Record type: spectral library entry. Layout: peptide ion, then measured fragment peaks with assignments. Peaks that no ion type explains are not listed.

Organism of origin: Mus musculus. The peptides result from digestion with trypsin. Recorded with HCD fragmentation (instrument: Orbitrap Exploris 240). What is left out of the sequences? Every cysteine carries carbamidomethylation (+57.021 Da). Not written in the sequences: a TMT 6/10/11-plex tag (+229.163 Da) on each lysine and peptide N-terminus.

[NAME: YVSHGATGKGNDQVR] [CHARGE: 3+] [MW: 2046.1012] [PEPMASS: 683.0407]
m/z (Th)	Intensity (%)	ion
110.071	23	imm. H
158.092	4	y1-NH3
175.119	37	y1
230.170	46	tag ion
358.700	6	b4^2+
365.238	8	a1
387.211	11	b5^2+
393.233	29	b1
402.245	32	y3
422.728	4	b6^2+
492.301	20	b2
579.333	19	b3
587.369	8	internal ATGK
602.336	4	y9^2+
666.362	13	y11^2+
677.036	7	precursor-H2O^3+
677.368	12	precursor-NH3^3+
680.392	4	b9^2+
688.337	9	y6
716.391	7	b4
734.892	13	y12^2+
773.414	5	b5
778.407	15	y13^2+
823.437	23	b12^2+
827.943	15	y14^2+
887.467	8	b13^2+
945.494	100	b7
1102.612	6	y8
1203.660	4	y9
1274.700	4	y10
1331.722	9	y11
Confidence in the match: 99%

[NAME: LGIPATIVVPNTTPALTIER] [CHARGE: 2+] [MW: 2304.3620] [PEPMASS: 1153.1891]
m/z (Th)	Intensity (%)	ion
112.087	2	imm. R-NH3
169.097	3	internal PA
175.119	15	y1
215.139	2	internal TI
230.170	35	tag ion
252.134	5	internal PAT-H2O
270.145	8	internal PAT
282.181	3	internal IPA
315.259	14	a1
343.254	22	b1
372.280	5	a2
383.228	10	internal IPAT
400.275	100	b2
417.245	3	y3
482.296	9	internal PATIV
485.364	66	a3
513.359	91	b3
518.293	3	y4
581.365	3	internal PATIVV
610.413	2	b4
653.456	5	a5
681.447	9	b5
754.500	3	a6
782.438	4	y7-NH3
782.497	14	b6
799.466	10	y7
867.584	2	a7
877.571	4	b7-H2O
895.579	14	b7
900.516	4	y8
994.648	17	b8
1001.563	4	y9
1093.719	14	b9
1195.633	5	y11-NH3
1212.658	42	y11
1311.727	14	y12
1410.797	13	y13
1523.882	6	y14
1624.920	6	y15
1695.958	3	y16
1775.996	3	y17-NH3
1793.016	44	y17
1794.018	54	y17 isotope
1963.123	4	y19
1964.127	6	y19 isotope
Confidence in the match: 99%

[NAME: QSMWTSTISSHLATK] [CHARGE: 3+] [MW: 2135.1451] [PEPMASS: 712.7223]
m/z (Th)	Intensity (%)	ion
110.071	100	imm. H
159.091	19	imm. W
197.103	5	internal SH-CO
223.155	7	internal HL-CO
225.098	6	internal SH
230.170	24	tag ion
251.150	7	internal HL
312.130	5	internal SSH
330.233	3	a1
358.228	7	b1
376.275	22	y1
399.755	7	y5^2+
425.215	3	internal ISSH
445.260	6	b2
477.323	34	y2
530.349	9	y3-H2O
548.310	4	a3
548.360	97	y3
576.301	25	b3
643.434	3	y4-H2O
661.444	57	y4
729.355	4	b11-H2O^2+
738.361	3	b11^2+
762.379	23	b4
798.502	13	y5
845.418	3	b5-H2O
863.428	17	b5
885.535	10	y6
932.449	10	b6-H2O
950.459	11	b6
972.567	15	y7
1023.515	4	a7
1033.496	16	b7-H2O
1051.507	18	b7
1085.651	3	y8
1146.581	5	b8-H2O
1164.592	7	b8
1233.609	4	b9-H2O
1251.622	10	b9
1310.659	4	a10
1320.644	14	b10-H2O
1338.654	8	b10
Confidence in the match: 99%